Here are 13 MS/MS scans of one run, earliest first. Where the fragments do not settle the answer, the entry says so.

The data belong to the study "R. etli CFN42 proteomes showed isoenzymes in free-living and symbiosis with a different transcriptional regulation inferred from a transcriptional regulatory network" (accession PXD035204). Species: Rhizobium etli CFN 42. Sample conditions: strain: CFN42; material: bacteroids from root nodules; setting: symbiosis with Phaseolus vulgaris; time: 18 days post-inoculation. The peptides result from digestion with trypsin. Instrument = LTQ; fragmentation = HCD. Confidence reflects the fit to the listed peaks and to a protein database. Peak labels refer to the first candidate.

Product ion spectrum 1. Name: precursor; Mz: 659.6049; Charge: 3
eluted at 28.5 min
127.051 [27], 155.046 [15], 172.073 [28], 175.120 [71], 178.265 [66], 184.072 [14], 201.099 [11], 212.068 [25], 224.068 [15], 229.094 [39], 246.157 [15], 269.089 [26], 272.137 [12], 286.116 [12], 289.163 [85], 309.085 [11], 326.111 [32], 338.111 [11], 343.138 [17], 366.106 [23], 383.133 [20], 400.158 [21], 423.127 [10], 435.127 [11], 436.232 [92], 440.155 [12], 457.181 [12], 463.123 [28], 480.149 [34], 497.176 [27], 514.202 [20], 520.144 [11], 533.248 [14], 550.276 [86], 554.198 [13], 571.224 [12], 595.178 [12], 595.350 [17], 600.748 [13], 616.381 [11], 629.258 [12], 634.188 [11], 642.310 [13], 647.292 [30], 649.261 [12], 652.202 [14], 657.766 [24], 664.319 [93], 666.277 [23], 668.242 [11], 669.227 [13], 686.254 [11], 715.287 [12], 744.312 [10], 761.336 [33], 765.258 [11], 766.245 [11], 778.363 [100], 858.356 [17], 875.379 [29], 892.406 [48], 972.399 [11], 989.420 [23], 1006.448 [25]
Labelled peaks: y1 175.120, y2 289.163, y3 436.232, y4 550.276, y5 664.319, y6 778.363, y7 892.406, y8 1006.448, b2 172.073, b3 286.116, b4 400.158, b5 514.202, b7 686.254, y2-NH3 272.137, y4-NH3 533.248, y5-NH3 647.292, y6-NH3 761.336, y7-NH3 875.379, y8-NH3 989.420, y13-NH3++ 666.277, b2-NH3 155.046, b3-NH3 269.089, b4-NH3 383.133, b5-NH3 497.176, b7-H2O 668.242, b7-NH3 669.227, internal NN-CO 201.099, internal NN 229.094, internal NNN 343.138, internal NNNN 457.181
Likeliest peptide: GNNNNN(deam)GGGGNNNNNNFNR [0.85]

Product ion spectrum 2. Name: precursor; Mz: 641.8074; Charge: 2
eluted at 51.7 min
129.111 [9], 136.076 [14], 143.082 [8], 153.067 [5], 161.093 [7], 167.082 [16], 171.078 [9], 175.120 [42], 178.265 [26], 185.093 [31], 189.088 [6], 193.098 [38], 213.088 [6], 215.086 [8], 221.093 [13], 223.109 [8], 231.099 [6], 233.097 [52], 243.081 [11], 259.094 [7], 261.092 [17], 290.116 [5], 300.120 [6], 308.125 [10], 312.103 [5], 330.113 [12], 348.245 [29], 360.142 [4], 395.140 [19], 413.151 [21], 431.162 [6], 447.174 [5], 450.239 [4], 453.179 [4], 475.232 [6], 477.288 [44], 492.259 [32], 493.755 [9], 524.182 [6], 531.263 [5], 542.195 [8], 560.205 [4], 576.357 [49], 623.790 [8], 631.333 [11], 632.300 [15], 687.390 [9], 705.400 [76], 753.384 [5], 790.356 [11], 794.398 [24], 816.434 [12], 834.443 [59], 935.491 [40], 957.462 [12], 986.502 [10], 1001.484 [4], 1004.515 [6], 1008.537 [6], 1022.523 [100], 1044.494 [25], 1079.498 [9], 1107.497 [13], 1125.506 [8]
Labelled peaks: y1 175.120, y4 492.259, y8++ 531.263, b2 221.093, b3 308.125, b6 790.356, b9 1107.497, y4-NH3 475.232, y5-NH3 631.333, y6-NH3 794.398, y7-NH3 957.462, y8-NH3 1044.494, b3-H2O 290.116, b4-H2O 453.179, a2 193.098, a9 1079.498, parent-H2O++ 632.300, imm(Y) 136.076
Likeliest peptide: GYSYYRPGYR picked at isotope +1 [0.75]

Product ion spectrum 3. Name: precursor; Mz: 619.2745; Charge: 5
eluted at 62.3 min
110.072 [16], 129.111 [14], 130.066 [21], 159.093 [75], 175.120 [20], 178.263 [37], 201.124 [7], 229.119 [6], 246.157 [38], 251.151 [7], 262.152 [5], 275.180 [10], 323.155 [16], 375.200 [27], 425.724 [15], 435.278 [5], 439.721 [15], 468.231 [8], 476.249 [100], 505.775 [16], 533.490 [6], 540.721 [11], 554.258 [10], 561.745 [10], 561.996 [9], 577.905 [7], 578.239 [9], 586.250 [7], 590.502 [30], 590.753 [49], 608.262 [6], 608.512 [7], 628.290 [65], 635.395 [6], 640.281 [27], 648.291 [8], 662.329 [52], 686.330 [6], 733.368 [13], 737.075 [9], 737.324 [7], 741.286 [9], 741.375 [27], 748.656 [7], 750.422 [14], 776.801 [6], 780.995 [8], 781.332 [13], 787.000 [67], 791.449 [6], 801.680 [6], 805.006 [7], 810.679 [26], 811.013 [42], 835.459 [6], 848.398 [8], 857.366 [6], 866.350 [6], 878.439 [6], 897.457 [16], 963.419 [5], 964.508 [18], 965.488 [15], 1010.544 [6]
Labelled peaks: y1 175.120, y2 246.157, y3 375.200, y4 476.249, y5 662.329, y6 733.368, y7 848.398, y8 963.419, b5 628.290, b6 741.375, b7 878.439, b7++ 439.721, b8++ 468.231, b10++ 554.258, b12++ 640.281, b18+++ 648.291, b21+++ 748.656, b22+++ 787.000, b23+++ 810.679, y5-NH3++ 323.155, internal DL-CO 201.124, internal DL 229.119, internal LH 251.151, imm(H) 110.072, imm(W) 159.093, b23+++ 13C 811.013
Likeliest peptide: MRQPDLHGGDGDTGDRPHGEDDAWTEAR picked at isotope +1 [0.99]
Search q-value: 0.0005

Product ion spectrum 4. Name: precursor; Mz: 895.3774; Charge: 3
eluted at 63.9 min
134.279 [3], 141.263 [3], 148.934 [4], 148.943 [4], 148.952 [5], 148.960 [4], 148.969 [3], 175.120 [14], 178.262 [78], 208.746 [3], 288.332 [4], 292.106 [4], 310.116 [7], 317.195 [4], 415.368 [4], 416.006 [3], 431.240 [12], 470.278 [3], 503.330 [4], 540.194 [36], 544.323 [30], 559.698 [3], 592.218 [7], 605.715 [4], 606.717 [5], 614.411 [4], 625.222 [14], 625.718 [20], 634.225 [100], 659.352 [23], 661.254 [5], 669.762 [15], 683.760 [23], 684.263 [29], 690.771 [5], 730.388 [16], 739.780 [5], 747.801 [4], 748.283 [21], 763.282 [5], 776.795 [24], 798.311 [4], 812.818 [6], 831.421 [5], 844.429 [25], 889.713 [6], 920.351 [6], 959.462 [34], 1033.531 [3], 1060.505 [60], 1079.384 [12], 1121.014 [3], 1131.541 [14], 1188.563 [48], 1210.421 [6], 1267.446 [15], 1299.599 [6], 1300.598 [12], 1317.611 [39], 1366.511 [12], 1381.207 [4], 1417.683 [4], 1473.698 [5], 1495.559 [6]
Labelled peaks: y1 175.120, y3 317.195, y4 431.240, y5 544.323, y6 659.352, y7 730.388, y8 844.429, y9 959.462, y10 1060.505, y11 1131.541, y12 1188.563, y13 1317.611, y15 1473.698, b3 310.116, b7 763.282, b10 1079.384, b10++ 540.194, b11 1210.421, b11++ 605.715, b12 1267.446, b12++ 634.225, b13 1366.511, b13++ 683.760, b14 1495.559, b14++ 748.283, b15++ 776.795, b18++ 920.351, y13-H2O 1299.599, b3-H2O 292.106, b12-H2O++ 625.222, b12-NH3++ 625.718, b13++ 13C 684.263, y13-H2O 13C 1300.598
Likeliest peptide: DGHSDNHSDNMGVEGATDNADINAAR picked at isotope +1 [0.99]
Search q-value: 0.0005

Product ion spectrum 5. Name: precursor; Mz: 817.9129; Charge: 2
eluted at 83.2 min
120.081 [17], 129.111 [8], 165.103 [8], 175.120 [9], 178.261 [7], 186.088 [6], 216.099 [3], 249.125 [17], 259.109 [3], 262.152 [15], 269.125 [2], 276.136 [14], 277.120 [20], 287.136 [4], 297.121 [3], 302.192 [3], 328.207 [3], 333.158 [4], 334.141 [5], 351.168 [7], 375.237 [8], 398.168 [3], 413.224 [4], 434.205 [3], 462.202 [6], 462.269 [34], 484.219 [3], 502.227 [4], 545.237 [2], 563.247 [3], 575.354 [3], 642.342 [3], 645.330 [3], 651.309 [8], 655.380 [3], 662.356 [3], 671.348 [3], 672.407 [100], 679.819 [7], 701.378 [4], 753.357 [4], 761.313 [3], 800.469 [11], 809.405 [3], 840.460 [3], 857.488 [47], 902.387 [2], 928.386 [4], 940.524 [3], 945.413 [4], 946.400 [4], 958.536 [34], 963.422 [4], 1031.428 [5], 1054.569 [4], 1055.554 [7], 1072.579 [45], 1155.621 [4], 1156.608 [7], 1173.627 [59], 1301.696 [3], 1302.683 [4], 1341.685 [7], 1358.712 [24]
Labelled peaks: y1 175.120, y2 262.152, y3 375.237, y4 462.269, y5 575.354, y6 672.407, y7 800.469, y8 857.488, y9 958.536, y10 1072.579, y11 1173.627, y12 1301.696, y13 1358.712, b2 277.120, b3 334.141, b4 462.202, b5 563.247, b9 963.422, y6-NH3 655.380, y8-NH3 840.460, y9-H2O 940.524, y10-H2O 1054.569, y10-NH3 1055.554, y11-H2O 1155.621, y11-NH3 1156.608, y12-H2O++ 642.342, y13-NH3 1341.685, y13-NH3++ 671.348, b2-H2O 259.109, b5-H2O 545.237, b7-NH3 761.313, b9-H2O 945.413, b9-NH3 946.400, a2 249.125, a4 434.205, parent-NH3++ 809.405, internal GQ 186.088, internal TN 216.099, internal GQT-H2O 269.125, internal GQT 287.136, imm(F) 120.081
Likeliest peptide: FQ(deam)GQTNTGQPISLSR [0.98]
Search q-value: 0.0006

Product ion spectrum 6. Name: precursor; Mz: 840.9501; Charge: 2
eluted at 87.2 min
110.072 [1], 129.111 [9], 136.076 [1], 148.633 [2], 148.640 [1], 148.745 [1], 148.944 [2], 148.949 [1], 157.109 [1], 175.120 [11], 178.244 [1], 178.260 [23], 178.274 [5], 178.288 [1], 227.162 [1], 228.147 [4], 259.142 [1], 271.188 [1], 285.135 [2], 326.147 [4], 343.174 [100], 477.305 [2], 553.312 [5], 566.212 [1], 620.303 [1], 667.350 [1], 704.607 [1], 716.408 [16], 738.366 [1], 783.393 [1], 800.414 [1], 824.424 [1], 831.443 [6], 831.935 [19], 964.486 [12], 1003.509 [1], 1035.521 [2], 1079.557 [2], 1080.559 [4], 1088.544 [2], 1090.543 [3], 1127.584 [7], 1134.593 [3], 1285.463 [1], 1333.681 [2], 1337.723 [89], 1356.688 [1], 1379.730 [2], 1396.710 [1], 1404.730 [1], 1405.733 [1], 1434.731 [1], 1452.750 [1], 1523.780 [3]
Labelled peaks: y1 175.120, y7 716.408, y8 831.443, y12 1127.584, y14 1337.723, y15 1452.750, y16 1523.780, b2 228.147, b3 343.174, b5 553.312, b10 964.486, b11 1035.521, b12 1134.593, b14 1333.681, b14++ 667.350, b15 1404.730, y1-H2O 157.109, y2-NH3 259.142, y15-H2O 1434.731, b3-NH3 326.147, parent-NH3++ 831.935, b15 13C 1405.733
Likeliest peptide: RADPLPGAADAVQAATR picked at isotope +1 [0.99]
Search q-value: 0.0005

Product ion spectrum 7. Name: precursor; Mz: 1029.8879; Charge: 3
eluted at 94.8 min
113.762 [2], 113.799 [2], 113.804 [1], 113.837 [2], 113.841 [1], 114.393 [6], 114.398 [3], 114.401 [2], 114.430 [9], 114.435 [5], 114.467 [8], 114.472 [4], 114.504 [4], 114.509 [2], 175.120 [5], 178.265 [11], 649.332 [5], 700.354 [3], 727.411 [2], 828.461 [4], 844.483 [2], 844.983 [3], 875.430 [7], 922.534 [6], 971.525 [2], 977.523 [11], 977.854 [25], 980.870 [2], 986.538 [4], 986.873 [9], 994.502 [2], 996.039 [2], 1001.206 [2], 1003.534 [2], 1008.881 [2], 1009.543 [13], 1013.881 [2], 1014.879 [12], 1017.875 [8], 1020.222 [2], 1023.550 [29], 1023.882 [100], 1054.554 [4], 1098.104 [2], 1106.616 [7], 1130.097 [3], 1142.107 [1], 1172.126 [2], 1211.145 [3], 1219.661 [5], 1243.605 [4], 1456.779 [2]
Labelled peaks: y1 175.120, y7 727.411, y8 828.461, y10 1054.554, y16++ 844.483, y17++ 922.534, y21++ 1106.616, y23++ 1219.661, y27+++ 986.538, b5 649.332, b7 875.430, b11 1243.605, b12++ 700.354, b20++ 1130.097, b27++ 1456.779, y21-NH3++ 1098.104, y23-NH3++ 1211.145, b21-NH3++ 1172.126, parent-H2O+++ 1023.550, parent-NH3+++ 1023.882, y16++ 13C 844.983, y27+++ 13C 986.873
Likeliest peptide: ESLYRPEPAAERPIAVPRPETPPVSTAR picked at isotope +1 [0.90]
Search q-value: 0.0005

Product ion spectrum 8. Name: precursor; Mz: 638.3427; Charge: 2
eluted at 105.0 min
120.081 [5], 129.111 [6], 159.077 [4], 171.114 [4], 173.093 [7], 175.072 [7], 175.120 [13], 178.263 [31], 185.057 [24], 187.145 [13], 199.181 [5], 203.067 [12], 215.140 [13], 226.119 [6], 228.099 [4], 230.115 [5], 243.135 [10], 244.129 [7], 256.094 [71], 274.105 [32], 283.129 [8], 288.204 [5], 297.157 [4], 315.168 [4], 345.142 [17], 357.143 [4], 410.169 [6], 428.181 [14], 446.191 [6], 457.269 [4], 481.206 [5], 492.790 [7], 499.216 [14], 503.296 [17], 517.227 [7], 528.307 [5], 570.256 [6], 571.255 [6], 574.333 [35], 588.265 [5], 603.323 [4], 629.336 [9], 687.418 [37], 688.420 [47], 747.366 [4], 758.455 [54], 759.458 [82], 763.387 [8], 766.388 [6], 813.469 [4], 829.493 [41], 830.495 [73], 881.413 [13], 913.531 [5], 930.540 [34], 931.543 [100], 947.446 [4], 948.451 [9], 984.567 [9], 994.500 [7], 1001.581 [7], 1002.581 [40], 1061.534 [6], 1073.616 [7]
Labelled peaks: y1 175.120, y2 288.204, y4 503.296, y5 574.333, y6 687.418, y7 758.455, y8 829.493, y9 930.540, y10 1001.581, b2 203.067, b3 274.105, b4 345.142, b5 446.191, b6 517.227, b7 588.265, b2-H2O 185.057, b3-H2O 256.094, b5-H2O 428.181, b6-H2O 499.216, b7-H2O 570.256, a2 175.072, internal SA 159.077, internal AT 173.093, internal TL-CO 187.145, internal TL 215.140, internal AAT-H2O 226.119, internal SAA 230.115, internal AAT 244.129, internal AATA 315.168, b7-H2O 13C 571.255, y6 13C 688.420, y7 13C 759.458, y8 13C 830.495, y9 13C 931.543, y10 13C 1002.581
Likeliest peptide: DSAATAALANTLR picked at isotope +1 [0.99]
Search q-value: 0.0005

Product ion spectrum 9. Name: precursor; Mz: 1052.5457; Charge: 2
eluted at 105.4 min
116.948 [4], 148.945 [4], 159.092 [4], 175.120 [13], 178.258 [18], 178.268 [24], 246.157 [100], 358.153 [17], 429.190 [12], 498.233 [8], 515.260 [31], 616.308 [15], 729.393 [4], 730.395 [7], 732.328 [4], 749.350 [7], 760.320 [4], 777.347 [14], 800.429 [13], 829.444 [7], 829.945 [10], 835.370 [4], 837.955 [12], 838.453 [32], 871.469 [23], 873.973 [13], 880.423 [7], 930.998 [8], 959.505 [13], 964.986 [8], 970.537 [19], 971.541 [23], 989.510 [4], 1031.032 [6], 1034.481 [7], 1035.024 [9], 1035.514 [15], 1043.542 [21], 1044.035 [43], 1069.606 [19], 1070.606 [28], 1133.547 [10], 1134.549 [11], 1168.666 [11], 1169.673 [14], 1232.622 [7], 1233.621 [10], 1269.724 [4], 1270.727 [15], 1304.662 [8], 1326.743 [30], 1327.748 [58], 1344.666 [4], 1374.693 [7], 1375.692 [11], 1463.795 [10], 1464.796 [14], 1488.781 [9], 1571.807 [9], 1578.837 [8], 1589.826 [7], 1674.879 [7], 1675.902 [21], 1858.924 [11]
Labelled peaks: y1 175.120, y2 246.157, y5 515.260, y6 616.308, y7 729.393, y8 800.429, y9 871.469, y10 970.537, y11 1069.606, y12 1168.666, y13 1269.724, y14 1326.743, y15 1463.795, y17++ 837.955, b3 358.153, b4 429.190, b7 777.347, b10 1034.481, b11 1133.547, b12 1232.622, b14 1374.693, b20++ 964.986, y5-NH3 498.233, y17-NH3++ 829.444, b7-NH3 760.320, b16-NH3 1571.807, a7 749.350, imm(W) 159.092, y7 13C 730.395, y17-NH3++ 13C 829.945, y17++ 13C 838.453, y10 13C 971.541, y11 13C 1070.606, b11 13C 1134.549, y12 13C 1169.673, b12 13C 1233.621, y13 13C 1270.727, y14 13C 1327.748, b14 13C 1375.692, y15 13C 1464.796
Likeliest peptide: WGNAPNHGTVVVAALTPGDAR picked at isotope +1 [0.98]
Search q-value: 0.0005

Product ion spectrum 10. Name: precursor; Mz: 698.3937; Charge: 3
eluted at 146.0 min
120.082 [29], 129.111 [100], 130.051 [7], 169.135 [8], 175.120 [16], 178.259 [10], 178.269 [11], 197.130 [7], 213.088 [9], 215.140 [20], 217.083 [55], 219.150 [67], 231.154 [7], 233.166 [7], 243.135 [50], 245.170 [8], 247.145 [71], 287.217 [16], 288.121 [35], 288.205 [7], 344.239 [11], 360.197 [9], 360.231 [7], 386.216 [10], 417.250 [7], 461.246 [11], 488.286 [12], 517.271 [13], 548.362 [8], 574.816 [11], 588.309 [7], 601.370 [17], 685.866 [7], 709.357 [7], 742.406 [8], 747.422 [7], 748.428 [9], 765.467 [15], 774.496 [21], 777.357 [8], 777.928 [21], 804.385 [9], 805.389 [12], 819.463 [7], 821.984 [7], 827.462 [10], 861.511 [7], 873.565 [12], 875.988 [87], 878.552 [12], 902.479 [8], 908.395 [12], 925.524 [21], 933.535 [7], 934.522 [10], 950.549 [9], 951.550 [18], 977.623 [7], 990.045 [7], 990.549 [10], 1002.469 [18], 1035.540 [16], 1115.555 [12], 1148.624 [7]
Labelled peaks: y1 175.120, y11++ 685.866, y12++ 742.406, y13++ 777.928, y14++ 827.462, y15++ 875.988, y16++ 925.524, y17++ 990.045, b2 243.135, a2 215.140, imm(F) 120.082, y17++ 13C 990.549
Likeliest peptide: IEVPVAIVLGEHDEFIRR picked at isotope +1 [0.90]
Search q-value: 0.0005

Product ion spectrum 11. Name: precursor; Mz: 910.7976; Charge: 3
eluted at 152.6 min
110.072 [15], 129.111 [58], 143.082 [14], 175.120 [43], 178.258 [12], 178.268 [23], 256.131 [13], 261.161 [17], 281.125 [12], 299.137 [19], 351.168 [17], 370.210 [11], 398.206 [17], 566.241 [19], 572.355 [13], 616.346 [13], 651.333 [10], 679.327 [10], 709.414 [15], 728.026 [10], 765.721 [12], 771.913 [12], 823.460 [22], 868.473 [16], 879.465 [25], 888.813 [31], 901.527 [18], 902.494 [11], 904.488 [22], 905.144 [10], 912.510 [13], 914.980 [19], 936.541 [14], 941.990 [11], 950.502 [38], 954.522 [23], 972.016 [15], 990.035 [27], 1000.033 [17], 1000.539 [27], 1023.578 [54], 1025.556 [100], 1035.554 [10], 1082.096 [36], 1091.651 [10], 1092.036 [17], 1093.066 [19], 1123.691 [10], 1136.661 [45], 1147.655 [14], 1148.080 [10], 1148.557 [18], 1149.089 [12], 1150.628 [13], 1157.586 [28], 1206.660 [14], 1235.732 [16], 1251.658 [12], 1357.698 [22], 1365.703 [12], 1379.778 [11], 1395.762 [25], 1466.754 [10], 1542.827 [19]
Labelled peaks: y1 175.120, y5 572.355, y6 709.414, y7 823.460, y8 936.541, y9 1023.578, y10 1136.661, y11 1235.732, y12 1395.762, y13 1542.827, y13++ 771.913, y15++ 879.465, y16++ 914.980, y17++ 950.502, y18++ 1000.033, y19++ 1035.554, y20++ 1093.066, y21++ 1157.586, b2 143.082, y17-NH3++ 941.990, y21-NH3++ 1149.089, b4-H2O 299.137, b5-H2O 398.206, imm(H) 110.072, y18++ 13C 1000.539
Likeliest peptide: AASSVEDAVAASQFC(cam)VLSLNHANIVR picked at isotope +1 [0.99]
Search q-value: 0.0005

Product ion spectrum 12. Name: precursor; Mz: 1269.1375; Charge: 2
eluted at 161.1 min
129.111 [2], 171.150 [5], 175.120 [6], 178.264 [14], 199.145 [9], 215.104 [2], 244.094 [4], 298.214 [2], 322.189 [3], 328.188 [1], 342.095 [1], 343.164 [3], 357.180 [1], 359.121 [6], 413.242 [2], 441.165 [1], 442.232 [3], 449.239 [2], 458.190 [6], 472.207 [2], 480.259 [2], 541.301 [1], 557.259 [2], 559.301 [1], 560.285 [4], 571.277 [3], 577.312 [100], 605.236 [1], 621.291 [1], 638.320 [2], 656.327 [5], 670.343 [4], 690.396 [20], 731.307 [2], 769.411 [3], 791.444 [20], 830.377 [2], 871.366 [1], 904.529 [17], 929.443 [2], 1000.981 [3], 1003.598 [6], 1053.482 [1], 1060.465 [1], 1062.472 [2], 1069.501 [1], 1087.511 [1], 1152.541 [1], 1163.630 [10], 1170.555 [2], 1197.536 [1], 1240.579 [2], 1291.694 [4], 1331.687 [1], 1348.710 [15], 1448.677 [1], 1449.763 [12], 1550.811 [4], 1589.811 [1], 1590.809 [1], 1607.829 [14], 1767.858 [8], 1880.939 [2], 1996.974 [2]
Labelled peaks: y1 175.120, y2 322.189, y4 480.259, y5 577.312, y6 690.396, y7 791.444, y8 904.529, y9 1003.598, y10 1163.630, y11 1291.694, y12 1348.710, y13 1449.763, y14 1550.811, y15 1607.829, y16 1767.858, y17 1880.939, b2 199.145, b3 298.214, b4 413.242, b5 541.301, b6 656.327, b7 769.411, b8 929.443, b10 1087.511, y5-H2O 559.301, y5-NH3 560.285, y12-NH3 1331.687, y15-H2O 1589.811, y15-NH3 1590.809, b6-H2O 638.320, b10-H2O 1069.501, b11-H2O 1170.555, a2 171.150, internal VD 215.104, internal DQ 244.094, internal VDQ 343.164, internal QDL 357.180, internal DQD 359.121, internal VVDQ 442.232, internal VDQD 458.190, internal DQDL 472.207
Likeliest peptide: VVVDQDLC(cam)GTTGQC(cam)VLTLPGTFR picked at isotope +1 [0.99]
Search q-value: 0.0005

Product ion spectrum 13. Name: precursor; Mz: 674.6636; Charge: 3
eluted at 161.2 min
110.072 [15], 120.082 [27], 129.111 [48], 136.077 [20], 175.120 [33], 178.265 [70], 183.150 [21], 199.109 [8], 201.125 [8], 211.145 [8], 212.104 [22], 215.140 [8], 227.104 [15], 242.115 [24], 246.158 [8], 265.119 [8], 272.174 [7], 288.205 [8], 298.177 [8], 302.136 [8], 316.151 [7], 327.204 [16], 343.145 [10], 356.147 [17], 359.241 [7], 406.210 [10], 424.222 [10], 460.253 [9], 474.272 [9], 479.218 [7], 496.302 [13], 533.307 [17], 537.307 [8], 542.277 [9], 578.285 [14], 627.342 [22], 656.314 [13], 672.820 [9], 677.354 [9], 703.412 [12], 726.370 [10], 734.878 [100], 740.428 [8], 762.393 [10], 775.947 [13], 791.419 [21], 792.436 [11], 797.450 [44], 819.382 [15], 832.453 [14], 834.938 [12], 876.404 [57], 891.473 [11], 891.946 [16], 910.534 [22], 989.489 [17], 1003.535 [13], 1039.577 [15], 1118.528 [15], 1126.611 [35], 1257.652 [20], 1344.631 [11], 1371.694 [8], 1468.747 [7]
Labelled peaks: y1 175.120, y4 542.277, y5 656.314, y6 819.382, y7 876.404, y8 989.489, y9 1118.528, y11 1344.631, y11++ 672.820, b3 302.136, b5 578.285, b6 677.354, internal SDL 316.151, internal PEE 356.147, internal SDLY 479.218, imm(F) 120.082, imm(Y) 136.077
Likeliest peptide: VSDLYVPEELGYNYGFR picked at isotope +1 [0.99]
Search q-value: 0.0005